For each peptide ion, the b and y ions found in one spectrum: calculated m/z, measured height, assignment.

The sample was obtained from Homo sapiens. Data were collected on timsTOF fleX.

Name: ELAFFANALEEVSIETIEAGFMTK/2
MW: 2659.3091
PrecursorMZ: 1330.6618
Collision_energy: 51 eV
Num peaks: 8
864.425 64 b8
896.455 61 y8
977.509 100 b9
997.502 14 y9
1106.552 15 b10
1126.545 61 y10
1326.661 35 y12
1334.663 45 b12

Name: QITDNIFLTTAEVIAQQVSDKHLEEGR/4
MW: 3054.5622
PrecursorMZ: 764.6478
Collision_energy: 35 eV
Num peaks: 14
713.358 7 y12(2+)
832.420 17 b7
854.952 23 y15(2+)
868.464 23 y7
919.474 100 y16(2+)
945.504 18 b8
954.992 54 y17(2+)
983.490 14 y8
1005.516 68 y18(2+)
1046.552 13 b9
1056.040 33 y19(2+)
1070.522 4 y9
1112.582 3 y20(2+)
1147.599 21 b10

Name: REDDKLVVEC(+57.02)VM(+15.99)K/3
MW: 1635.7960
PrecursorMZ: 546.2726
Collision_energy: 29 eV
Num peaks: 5
856.452 100 b7
880.427 67 y7
955.521 84 b8
993.511 42 y8
1084.563 19 b9

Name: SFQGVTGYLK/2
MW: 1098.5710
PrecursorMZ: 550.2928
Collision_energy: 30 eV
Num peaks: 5
677.325 73 b7
737.419 61 y7
865.478 86 y8
953.473 100 b9
1012.546 94 y9

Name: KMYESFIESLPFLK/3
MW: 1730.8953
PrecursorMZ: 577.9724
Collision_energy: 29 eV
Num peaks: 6
639.281 45 b5
786.349 10 b6
833.477 48 y7
899.433 35 b7
946.561 49 y8
1028.476 100 b8

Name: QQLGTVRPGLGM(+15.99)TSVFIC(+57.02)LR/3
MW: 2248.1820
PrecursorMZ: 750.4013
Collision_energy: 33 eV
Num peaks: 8
807.455 27 y6
861.463 48 y15(2+)
894.487 61 y7
911.987 22 y16(2+)
940.498 100 y17(2+)
981.500 20 b18(2+)
995.534 39 y8
997.040 90 y18(2+)

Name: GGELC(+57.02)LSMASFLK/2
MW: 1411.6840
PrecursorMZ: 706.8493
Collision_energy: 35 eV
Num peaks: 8
517.208 50 b5
783.407 33 y7
848.364 15 b8
896.491 100 y8
919.401 17 b9
1006.433 38 b10
1056.522 95 y9
1169.606 99 y10

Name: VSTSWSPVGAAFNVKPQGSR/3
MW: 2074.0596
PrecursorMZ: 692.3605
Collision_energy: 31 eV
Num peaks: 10
714.391 12 y14(2+)
757.907 12 y15(2+)
814.925 96 b16(2+)
850.947 66 y16(2+)
885.490 33 y8
894.463 54 y17(2+)
907.465 100 b18(2+)
944.987 92 y18(2+)
988.503 80 y19(2+)
1032.558 51 y9

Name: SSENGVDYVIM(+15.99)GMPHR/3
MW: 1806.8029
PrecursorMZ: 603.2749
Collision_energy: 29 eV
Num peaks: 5
744.328 100 y6
817.353 33 b15(2+)
857.412 18 y7
951.405 48 b9
956.480 30 y8

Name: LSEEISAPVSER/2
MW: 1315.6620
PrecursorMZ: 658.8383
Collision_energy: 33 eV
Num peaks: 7
587.315 100 y5
659.325 73 b6
730.362 65 b7
858.468 34 y8
926.483 29 b9
987.511 99 y9
1116.553 70 y10

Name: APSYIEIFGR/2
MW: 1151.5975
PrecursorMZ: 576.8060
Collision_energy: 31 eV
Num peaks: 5
774.403 57 b7
897.483 11 y7
978.493 10 b9
984.515 100 y8
1081.568 50 y9

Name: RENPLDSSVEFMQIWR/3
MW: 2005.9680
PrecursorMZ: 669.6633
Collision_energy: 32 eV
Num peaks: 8
725.358 70 b6
733.381 28 y5
880.450 100 y6
899.422 65 b8
998.490 29 b9
1009.492 38 y7
1108.561 38 y8
1127.533 65 b10

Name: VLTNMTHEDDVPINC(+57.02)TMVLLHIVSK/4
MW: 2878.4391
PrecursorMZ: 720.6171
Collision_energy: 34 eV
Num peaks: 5
908.593 77 y8
919.997 74 y16(2+)
977.510 38 y17(2+)
1039.633 36 y9
1042.032 100 y18(2+)

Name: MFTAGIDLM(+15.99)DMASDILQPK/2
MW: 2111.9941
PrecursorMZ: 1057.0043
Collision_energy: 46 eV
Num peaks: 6
849.417 33 b8
871.488 67 y8
996.453 100 b9
1002.529 19 y9
1111.480 37 b10
1117.556 17 y10